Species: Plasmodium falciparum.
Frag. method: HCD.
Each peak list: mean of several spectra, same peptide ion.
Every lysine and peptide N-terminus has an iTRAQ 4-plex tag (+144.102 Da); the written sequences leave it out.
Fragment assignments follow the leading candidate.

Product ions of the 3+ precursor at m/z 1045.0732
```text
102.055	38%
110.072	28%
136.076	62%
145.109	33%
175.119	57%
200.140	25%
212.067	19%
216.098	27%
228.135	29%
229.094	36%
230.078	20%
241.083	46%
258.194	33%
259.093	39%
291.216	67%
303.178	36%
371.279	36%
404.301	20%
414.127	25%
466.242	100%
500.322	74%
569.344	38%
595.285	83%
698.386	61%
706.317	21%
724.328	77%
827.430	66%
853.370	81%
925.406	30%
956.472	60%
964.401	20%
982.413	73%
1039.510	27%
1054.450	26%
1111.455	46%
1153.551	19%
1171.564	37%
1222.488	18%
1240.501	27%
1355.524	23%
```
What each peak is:
y1 175.119
y2 303.178
y3 466.242
y4 595.285
y5 724.328
y6 853.370
y7 982.413
y8 1111.455
y9 1240.501
y10 1355.524
b1 258.194
b2 371.279
b3 500.322
b6 925.406
b7 1054.450
y5-H2O 706.317
y7-H2O 964.401
y9-H2O 1222.488
b4-H3PO4 569.344
b5-H3PO4 698.386
b6-H3PO4 827.430
b7-H3PO4 956.472
b9-H3PO4 1171.564
NI-CO internal 200.140
TN internal 216.098
NI internal 228.135
EE-H2O internal 241.083
EE internal 259.093
immonium E 102.055
immonium Y 136.076
whole tag 145.109
Peptide call: IIES[Phospho]EEETNINS[Phospho]DDEEEEEEYQR - high
Chemical formula: C118[13C]3H187N30[15N]O62P2
Share of listed intensity explained: 84%
Backbone bonds with an ion: 15 of 22
Stretches of unproven order: S4-E6, T8-D13